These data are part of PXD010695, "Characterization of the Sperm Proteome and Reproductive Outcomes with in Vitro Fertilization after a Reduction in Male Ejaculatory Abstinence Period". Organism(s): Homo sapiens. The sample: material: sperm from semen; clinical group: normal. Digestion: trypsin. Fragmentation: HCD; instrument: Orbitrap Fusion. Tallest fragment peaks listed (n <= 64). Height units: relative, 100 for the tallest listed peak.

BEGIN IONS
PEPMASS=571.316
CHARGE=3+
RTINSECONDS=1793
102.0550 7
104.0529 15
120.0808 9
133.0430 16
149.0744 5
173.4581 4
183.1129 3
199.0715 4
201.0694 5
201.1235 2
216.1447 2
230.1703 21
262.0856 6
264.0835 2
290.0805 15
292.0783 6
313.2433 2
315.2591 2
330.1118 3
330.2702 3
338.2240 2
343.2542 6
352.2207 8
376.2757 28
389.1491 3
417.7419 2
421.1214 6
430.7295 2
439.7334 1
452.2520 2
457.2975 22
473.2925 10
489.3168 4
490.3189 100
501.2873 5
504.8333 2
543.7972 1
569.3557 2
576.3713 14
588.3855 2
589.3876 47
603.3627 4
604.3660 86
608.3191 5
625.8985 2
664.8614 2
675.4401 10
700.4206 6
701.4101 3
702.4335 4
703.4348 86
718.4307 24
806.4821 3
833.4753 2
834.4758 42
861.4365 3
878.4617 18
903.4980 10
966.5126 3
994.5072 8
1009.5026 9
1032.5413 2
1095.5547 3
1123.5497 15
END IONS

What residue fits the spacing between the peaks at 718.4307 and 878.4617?
Measured gap 160.0310 versus residue mass 160.0306: a match to cysteine (C) with carbamidomethylation.

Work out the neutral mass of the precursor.
The m/z less the proton mass (1.00728), all multiplied by 3, is 1710.926 Da.

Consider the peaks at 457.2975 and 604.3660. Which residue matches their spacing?
A gap of 147.0685 fits phenylalanine (F), residue mass 147.0684.

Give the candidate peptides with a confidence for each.
[+229.1629]-INFVMC[+57.0215]EVNK[+229.1629]
Conf.: 99%
Could also be: none found

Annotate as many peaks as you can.
102.0550 is Imm-E | 104.0529 is Imm-M | 120.0808 is Imm-F | 133.0430 is Imm-C(cam) | 230.1703 is intact tag | 262.0856 is int C[+57.0215]E-CO | 264.0835 is int MC[+57.0215]-CO | 290.0805 is int C[+57.0215]E | 292.0783 is int MC[+57.0215] | 315.2591 is a1 | 343.2542 is b1 | 376.2757 is y1 | 389.1491 is int C[+57.0215]EV | 421.1214 is int MC[+57.0215]E | 430.7295 is y5-H2O^2+ | 439.7334 is y5^2+ | 457.2975 is b2 | 473.2925 is y2-NH3 | 490.3189 is y2 | 576.3713 is a3 | 589.3876 is y3 | 604.3660 is b3 | 675.4401 is a4 | 700.4206 is y4-H2O | 701.4101 is y4-NH3 | 703.4348 is b4 | 718.4307 is y4 | 806.4821 is a5 | 834.4758 is b5 | 861.4365 is y5-NH3 | 878.4617 is y5 | 966.5126 is a6 | 994.5072 is b6 | 1009.5026 is y6 | 1095.5547 is a7 | 1123.5497 is b7

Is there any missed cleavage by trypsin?
Zero missed sites.

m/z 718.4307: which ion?
Ion y4 is the peak at m/z 718.4307: the last 4 residues (EVNK), charge 1+.

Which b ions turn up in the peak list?
b1, b2, b3, b4, b5, b6 and b7.